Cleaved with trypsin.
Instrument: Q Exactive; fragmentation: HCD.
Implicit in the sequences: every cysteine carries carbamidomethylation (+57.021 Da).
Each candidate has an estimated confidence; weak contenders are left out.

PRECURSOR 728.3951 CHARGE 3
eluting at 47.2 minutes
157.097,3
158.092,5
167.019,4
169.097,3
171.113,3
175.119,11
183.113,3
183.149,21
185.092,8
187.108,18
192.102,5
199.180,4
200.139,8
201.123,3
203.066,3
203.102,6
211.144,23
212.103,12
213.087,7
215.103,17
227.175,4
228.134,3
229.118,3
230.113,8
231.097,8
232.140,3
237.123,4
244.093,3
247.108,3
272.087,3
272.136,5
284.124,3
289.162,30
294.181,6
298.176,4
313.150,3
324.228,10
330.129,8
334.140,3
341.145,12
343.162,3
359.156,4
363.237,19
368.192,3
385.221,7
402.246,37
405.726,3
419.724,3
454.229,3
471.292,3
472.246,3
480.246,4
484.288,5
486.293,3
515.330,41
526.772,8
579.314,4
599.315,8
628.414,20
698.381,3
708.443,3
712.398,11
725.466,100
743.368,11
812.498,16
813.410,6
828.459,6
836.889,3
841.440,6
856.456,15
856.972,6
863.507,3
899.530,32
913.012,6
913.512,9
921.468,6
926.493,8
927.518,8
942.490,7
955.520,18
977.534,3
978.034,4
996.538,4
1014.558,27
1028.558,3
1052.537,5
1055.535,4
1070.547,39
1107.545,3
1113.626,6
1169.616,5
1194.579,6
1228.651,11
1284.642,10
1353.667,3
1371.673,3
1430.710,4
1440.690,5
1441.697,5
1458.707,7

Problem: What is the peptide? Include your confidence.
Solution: GATEIDRLVDVDSSPLILGGR (high)

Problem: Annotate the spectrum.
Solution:
y7	725.47
y5	515.33
b10	1070.55
y4	402.25
y9	899.53
y3	289.16
y10	1014.56
int. PL	211.14
int. PL-CO	183.15
y6	628.41
y7^2+	363.24
int. VD-CO	187.11
b9	955.52
int. VD	215.10
y8	812.50
b8	856.46
b4-H2O	341.15
b3-H2O	212.10
y1	175.12
b7	743.37
y14-NH3^2+	712.40
y12	1228.65
int. PLI	324.23
b12	1284.64
y17^2+ isotope	913.51
int. TE	231.10
int. DVD	330.13
b10-H2O^2+	526.77
b3	230.11
int. SP	185.09
y4-NH3	385.22
int. TE-H2O	213.09
b14	1458.71
y17^2+	913.01
int. TE-CO	203.10
a8	828.46
y11	1113.63
y3-NH3	272.14
b11	1169.62
y1-NH3	158.09
b14-H2O isotope	1441.70
b14-H2O	1440.69
int. DRLV	484.29
b10-H2O	1052.54
int. SPL	298.18
y18^2+ isotope	978.03
b4	359.16
int. LI-CO	199.18
y10-H2O	996.54
int. LI	227.18
a14	1430.71
b8-H2O^2+	419.72
y7-NH3	708.44
int. LGG	228.13
y2	232.14
int. DS	203.07
int. SP-CO	157.10
int. LG	171.11
b5-H2O	454.23
y18^2+	977.53
b13	1371.67
int. ID	229.12
b13-H2O	1353.67
int. ID-CO	201.12

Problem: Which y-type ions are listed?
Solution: y1, y2, y3, y4, y5, y6, y7, y8, y9, y10, y11, y12, y17 and y18.